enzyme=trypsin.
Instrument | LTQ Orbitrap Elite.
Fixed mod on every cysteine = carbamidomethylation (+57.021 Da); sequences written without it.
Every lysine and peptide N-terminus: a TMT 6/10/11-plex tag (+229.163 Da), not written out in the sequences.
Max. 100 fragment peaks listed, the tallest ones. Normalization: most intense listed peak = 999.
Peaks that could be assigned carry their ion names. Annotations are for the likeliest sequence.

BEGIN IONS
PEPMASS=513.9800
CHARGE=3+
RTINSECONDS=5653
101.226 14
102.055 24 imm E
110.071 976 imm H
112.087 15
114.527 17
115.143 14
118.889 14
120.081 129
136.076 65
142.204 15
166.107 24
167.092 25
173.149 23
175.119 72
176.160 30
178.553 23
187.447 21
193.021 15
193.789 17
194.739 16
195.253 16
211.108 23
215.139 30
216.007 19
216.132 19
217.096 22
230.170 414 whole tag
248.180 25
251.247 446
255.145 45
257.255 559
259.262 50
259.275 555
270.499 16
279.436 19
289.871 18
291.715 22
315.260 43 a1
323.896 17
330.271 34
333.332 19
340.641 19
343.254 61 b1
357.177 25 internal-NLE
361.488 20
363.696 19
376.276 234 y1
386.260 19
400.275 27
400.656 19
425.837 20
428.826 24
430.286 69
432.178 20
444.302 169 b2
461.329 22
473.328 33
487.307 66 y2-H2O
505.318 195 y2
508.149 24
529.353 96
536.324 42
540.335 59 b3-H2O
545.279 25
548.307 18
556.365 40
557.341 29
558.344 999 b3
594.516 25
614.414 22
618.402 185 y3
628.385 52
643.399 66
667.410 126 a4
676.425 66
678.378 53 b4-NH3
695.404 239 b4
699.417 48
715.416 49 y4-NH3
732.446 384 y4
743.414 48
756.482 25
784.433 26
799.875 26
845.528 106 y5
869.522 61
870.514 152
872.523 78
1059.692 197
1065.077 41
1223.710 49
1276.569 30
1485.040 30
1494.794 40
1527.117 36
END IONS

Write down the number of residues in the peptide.
Its length is 9 residues.

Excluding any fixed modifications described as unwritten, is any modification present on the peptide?
Nope.

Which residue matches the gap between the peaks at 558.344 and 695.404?
The step is 137.060; histidine (H) has residue mass 137.059 and matches it.

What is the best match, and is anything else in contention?
LTNHLNLEK
Est. probability: 0.99